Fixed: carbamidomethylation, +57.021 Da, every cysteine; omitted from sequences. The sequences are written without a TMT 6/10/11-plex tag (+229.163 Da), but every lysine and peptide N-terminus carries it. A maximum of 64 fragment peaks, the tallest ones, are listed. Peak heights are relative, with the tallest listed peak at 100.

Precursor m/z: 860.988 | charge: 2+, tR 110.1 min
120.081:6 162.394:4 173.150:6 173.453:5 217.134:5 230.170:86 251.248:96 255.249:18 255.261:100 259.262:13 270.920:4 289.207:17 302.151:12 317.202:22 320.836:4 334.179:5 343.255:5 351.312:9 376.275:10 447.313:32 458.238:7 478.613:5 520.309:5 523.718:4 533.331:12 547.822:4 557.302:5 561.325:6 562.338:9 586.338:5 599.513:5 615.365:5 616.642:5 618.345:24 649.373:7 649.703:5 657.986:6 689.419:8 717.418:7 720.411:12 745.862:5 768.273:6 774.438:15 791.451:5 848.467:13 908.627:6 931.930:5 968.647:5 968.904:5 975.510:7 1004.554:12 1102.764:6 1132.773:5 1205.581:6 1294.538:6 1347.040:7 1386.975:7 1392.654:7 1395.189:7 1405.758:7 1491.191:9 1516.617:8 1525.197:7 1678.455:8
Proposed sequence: SPFGVGVGAASN(deam)AK (prob. 0.99)
Elemental formula: C71[13C]8H127N17[15N]2O23; Monoisotopic mass: 1719.9561 Da; Explained intensity: 41%; Backbone bonds with an ion: 12 of 13; Source protein: Calponin-homology (CH) domain-containing protein (MGAL_10B092334B, A0A8B6CEG0); Residues: 322-335; Taxon: Mytilus galloprovincialis; Neutral mass: 1719.961 Da
Marked peaks: imm. F (120.081), tag ion (230.170), a1 (289.207), internal PFG (302.151), b1 (317.202), y1 (376.275), y2 (447.313), internal PFGVG (458.238), a3 (533.331), b3 (561.325), y3 (562.338), b4 (618.345), y4 (649.373), a5 (689.419), b5 (717.418), y5 (720.411), b6 (774.438), y6 (791.451), y7 (848.467), y9 (1004.554)

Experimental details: Sample species: Mytilus galloprovincialis. Conditions of this sample: run type: fraction series; material: hemocytes; tmt mix: 5 control and 5 Vibrio splendidus infected pools; fraction: high pH fraction 6. Cleavage enzyme: trypsin. The measurements were made on LTQ Orbitrap Elite.